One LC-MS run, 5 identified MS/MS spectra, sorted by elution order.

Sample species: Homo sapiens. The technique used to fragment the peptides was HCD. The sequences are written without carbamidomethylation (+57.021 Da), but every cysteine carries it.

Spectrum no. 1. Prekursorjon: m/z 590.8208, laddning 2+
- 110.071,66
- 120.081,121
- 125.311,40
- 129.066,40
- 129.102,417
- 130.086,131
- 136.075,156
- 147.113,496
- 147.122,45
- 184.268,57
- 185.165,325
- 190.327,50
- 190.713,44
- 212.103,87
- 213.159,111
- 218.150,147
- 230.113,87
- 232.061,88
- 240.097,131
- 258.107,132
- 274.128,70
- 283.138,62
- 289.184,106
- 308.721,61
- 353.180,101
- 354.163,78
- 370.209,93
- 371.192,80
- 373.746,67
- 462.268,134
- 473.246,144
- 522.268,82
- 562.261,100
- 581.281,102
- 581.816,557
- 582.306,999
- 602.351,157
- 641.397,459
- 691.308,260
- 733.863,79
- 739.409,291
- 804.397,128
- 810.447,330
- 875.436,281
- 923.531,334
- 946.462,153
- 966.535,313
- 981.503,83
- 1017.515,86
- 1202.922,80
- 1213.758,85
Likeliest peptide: QELAHELAAAK - 0.99
Modified residues: none
Calculated mass: 1179.6248 Da
Precursor error: +1.9 ppm
Order not shown by the fragments: Q1-E2, E6-A8
What each peak is: 582.31: p-NH3²⁺; 581.82: p-H2O²⁺; 147.11: y1; 129.10: y1-H2O; 923.53: y9; 810.45: y8; 739.41: y7; 691.31: b6-NH3; 602.35: y6; 946.46: b9-NH3; 218.15: y2; 473.25: b9-H2O²⁺; 462.27: y9²⁺; 258.11: b2; 240.10: b2-H2O; 130.09: y1-NH3; 289.18: y3; 353.18: b3-H2O; 562.26: b5-NH3; 370.21: y7²⁺; 230.11: a2; 371.19: b3; 354.16: b3-NH3; 110.07: imm(H)

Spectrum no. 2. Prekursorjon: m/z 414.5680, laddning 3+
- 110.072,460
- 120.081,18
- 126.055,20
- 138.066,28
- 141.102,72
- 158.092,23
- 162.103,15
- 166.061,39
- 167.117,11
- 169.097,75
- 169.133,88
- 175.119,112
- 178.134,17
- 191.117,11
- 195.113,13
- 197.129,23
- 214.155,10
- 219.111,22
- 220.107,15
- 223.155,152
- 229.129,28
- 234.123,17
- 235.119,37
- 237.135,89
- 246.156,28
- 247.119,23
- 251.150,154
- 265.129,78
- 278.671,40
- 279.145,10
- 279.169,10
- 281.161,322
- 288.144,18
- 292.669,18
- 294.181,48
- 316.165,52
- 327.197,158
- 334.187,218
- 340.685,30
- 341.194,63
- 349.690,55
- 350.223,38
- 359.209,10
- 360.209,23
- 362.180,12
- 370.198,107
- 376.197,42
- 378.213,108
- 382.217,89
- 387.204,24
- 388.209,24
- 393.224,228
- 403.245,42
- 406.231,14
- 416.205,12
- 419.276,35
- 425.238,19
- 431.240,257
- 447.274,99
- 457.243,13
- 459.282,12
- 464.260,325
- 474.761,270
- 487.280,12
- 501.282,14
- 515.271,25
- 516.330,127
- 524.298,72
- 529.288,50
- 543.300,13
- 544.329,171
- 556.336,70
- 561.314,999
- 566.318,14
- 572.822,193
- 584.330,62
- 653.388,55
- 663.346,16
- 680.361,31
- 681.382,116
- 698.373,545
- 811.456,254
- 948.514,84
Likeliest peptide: PPVHIHPAFAR - 0.99
Modified residues: none
Calculated mass: 1240.6829 Da
Precursor error: -0.6 ppm
Order not shown by the fragments: none
What each peak is: 561.31: y5; 698.37: y6; 110.07: imm(H); 464.26: y4; 281.16: y5²⁺; 474.76: y8²⁺; 431.24: b4; 811.46: y7; 393.22: y3; 334.19: internal PVH; 572.82: y10²⁺; 544.33: b5; 251.15: internal HI; 223.16: internal HI-CO; 516.33: a5; 681.38: b6; 175.12: y1; 447.27: internal PVHI; 382.22: y10³⁺; 237.14: internal VH; 169.13: internal PV-CO; 948.51: y8; 169.10: internal PA; 141.10: internal PA-CO; 524.30: y9²⁺; 341.19: b6²⁺; 584.33: internal PVHIH; 653.39: a6; 349.69: y6²⁺; 316.17: internal PAF; 294.18: b3; 376.20: y3-NH3; 403.25: a4; 235.12: internal HP; 246.16: y2; 229.13: y2-NH3; 388.21: internal HIH; 387.20: internal PAFA; 197.13: internal PV; 158.09: y1-NH3; 219.11: internal AF; 425.24: b8²⁺; 120.08: imm(F); 406.23: y7²⁺; 195.11: b2; 487.28: internal VHIH; 167.12: a2; 191.12: internal AF-CO

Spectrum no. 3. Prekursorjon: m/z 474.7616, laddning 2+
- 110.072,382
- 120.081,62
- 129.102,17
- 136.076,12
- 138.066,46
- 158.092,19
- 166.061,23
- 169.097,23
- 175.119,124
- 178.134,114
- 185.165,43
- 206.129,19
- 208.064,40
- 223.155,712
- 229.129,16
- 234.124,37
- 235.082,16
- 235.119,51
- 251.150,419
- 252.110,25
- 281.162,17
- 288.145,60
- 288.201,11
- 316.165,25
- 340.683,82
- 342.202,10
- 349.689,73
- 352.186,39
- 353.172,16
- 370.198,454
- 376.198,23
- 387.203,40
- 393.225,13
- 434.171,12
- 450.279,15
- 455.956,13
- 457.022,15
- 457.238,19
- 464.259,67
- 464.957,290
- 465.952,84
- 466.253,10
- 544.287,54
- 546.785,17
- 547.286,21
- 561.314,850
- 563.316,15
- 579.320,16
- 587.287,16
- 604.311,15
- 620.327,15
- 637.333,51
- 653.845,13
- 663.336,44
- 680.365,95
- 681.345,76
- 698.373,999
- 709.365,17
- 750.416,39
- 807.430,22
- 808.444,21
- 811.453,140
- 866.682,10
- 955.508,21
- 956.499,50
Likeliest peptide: HIHPAFAR - 0.99
Modified residues: none
Calculated mass: 947.5090 Da
Precursor error: -0.3 ppm
Order not shown by the fragments: none
What each peak is: 698.37: y6; 561.31: y5; 223.16: a2; 370.20: b3-H2O; 251.15: b2; 110.07: imm(H); 811.45: y7; 175.12: y1; 681.35: y6-NH3; 349.69: y6²⁺; 464.26: y4; 120.08: imm(F); 544.29: y5-NH3; 235.12: internal HP; 387.20: internal PAFA; 352.19: b6²⁺; 316.17: internal PAF; 376.20: y3-NH3; 169.10: internal PA; 158.09: y1-NH3; 281.16: y5²⁺; 229.13: y2-NH3; 393.23: y3; 466.25: p-NH3²⁺

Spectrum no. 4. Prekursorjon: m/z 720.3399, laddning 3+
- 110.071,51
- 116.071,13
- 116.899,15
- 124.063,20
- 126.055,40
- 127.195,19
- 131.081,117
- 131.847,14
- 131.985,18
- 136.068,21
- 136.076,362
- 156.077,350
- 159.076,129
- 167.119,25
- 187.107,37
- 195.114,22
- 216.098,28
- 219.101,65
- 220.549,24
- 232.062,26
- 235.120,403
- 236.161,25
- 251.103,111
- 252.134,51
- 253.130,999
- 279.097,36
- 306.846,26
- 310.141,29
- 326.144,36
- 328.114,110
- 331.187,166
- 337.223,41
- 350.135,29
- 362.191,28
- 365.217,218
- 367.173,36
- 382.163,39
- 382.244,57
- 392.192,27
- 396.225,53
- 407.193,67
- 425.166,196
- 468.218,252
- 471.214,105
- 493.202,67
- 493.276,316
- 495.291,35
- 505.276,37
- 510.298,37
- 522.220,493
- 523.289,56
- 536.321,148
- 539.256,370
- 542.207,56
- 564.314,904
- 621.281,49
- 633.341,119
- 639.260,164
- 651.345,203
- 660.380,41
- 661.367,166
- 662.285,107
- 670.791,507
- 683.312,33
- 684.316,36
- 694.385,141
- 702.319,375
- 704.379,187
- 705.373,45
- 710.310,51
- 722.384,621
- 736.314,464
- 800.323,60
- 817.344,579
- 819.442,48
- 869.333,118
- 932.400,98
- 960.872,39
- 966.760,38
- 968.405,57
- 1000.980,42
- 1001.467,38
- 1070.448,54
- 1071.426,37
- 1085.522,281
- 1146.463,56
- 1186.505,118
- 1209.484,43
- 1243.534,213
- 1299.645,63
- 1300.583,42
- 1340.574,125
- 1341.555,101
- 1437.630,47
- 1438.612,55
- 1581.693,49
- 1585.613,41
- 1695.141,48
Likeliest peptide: SAPPGLQAPPPDDVDYATNPH - 0.99
Modified residues: none
Calculated mass: 2157.9967 Da
Precursor error: +0.5 ppm
Order not shown by the fragments: S1-A2, P3-L6, D12-V14
What each peak is: 253.13: y2; 564.31: internal PPGLQA; 722.38: b8; 817.34: y7; 670.79: y12²⁺; 522.22: internal PPPDD; 235.12: y2-H2O; 702.32: y6; 539.26: y5; 136.08: imm(Y); 156.08: y1; 493.28: internal PPGLQ; 468.22: y4; 365.22: internal PPGL; 1243.53: y11; 651.35: b7; 425.17: internal PPDD; 704.38: b8-H2O; 639.26: internal PPDDVD; 694.39: a8; 159.08: b2; 1340.57: y12; 633.34: b7-H2O; 131.08: a2; 251.10: internal DY-CO; 328.11: internal PDD; 662.29: y12-NH3²⁺; 407.19: internal PPPD; 800.32: y7-NH3; 523.29: b6; 542.21: internal PDDVD; 1146.46: y10; 396.23: internal PGLQ; 110.07: imm(H); 710.31: y13-H2O²⁺; 252.13: internal PPG; 819.44: b9; 1437.63: y13; 1000.98: y19²⁺; 505.28: b6-H2O; 684.32: y6-H2O; 279.10: internal DY; 367.17: y3; 495.29: a6; 350.14: internal DYA; 310.14: internal PPD; 216.10: internal TN; 392.19: b5-H2O; 167.12: internal PP-CO; 195.11: internal PP

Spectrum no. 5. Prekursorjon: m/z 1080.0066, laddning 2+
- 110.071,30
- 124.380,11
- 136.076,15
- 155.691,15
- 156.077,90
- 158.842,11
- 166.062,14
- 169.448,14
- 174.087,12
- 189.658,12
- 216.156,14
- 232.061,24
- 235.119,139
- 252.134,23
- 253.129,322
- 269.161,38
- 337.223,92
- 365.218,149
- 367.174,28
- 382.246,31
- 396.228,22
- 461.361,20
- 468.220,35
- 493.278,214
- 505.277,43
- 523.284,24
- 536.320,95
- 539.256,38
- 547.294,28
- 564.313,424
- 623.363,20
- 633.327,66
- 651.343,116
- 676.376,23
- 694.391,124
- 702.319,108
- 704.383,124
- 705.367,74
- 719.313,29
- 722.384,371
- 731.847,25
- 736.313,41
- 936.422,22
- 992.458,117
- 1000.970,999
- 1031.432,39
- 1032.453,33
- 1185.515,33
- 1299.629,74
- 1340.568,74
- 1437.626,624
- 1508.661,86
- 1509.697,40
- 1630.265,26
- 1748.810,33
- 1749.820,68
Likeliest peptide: SAPPGLQAPPPDDVDYATNPH - 0.99
Modified residues: none
Calculated mass: 2157.9967 Da
Precursor error: +0.9 ppm
Order not shown by the fragments: S1-A2, P3-G5, P10-D12, D13-D15
What each peak is: 1000.97: y19²⁺; 1437.63: y13; 564.31: internal PPGLQA; 722.38: b8; 253.13: y2; 493.28: internal PPGLQ; 365.22: internal PPGL; 235.12: y2-H2O; 694.39: a8; 992.46: y19-NH3²⁺; 651.34: b7; 702.32: y6; 156.08: y1; 1508.66: y14; 1340.57: y12; 1749.82: y16; 633.33: b7-H2O; 505.28: b6-H2O; 1031.43: y9; 539.26: y5; 468.22: y4; 110.07: imm(H); 719.31: y13²⁺; 367.17: y3; 523.28: b6; 252.13: internal PPG; 136.08: imm(Y)